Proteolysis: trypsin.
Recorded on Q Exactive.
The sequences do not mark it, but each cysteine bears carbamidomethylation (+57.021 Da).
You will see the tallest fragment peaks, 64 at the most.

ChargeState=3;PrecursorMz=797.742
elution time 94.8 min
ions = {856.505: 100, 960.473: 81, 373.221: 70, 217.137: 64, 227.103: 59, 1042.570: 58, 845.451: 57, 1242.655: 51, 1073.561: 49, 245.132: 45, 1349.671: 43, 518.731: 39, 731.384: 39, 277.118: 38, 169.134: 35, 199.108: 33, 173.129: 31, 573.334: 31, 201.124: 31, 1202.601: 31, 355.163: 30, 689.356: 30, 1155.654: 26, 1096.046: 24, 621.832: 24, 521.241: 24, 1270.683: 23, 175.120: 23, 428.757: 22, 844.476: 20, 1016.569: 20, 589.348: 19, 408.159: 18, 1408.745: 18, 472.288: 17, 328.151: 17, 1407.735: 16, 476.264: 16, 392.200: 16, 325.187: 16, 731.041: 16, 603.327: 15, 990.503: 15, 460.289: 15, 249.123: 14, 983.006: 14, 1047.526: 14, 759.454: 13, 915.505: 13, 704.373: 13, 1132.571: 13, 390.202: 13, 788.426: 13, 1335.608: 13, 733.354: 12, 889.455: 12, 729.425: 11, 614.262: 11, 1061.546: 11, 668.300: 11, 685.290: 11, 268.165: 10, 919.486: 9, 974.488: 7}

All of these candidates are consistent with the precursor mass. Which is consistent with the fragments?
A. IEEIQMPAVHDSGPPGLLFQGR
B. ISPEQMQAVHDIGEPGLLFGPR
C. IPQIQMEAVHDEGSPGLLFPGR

The answer is ISPEQMQAVHDIGEPGLLFGPR, option B. The b and y ions that match come to 1 for A, 15 for B and 6 for C.

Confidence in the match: strong, 95%
Fragment assignments:
a2 173.129
y1 175.120
b2 201.124
internal PGL 268.165
internal PEQ 355.163
y8^2+ 428.757
y4 476.264
y5 589.348
internal PEQMQ 614.262
y13^2+ 704.373
y20^3+ 731.041
y7 759.454
y8 856.505
y18-NH3^2+ 974.488
y18^2+ 983.006
y10 1042.570
y19^2+ 1047.526
y20^2+ 1096.046
y11 1155.654
y12 1270.683
y13 1407.735
y13 13C 1408.745
Another precursor seems to contribute: EKQDMAMEWIAATCGVPLSTR, charge 3, m/z 798.71; its peaks: y5 573.334, y7 729.425, y8 889.455, y9 990.503, y10 1061.546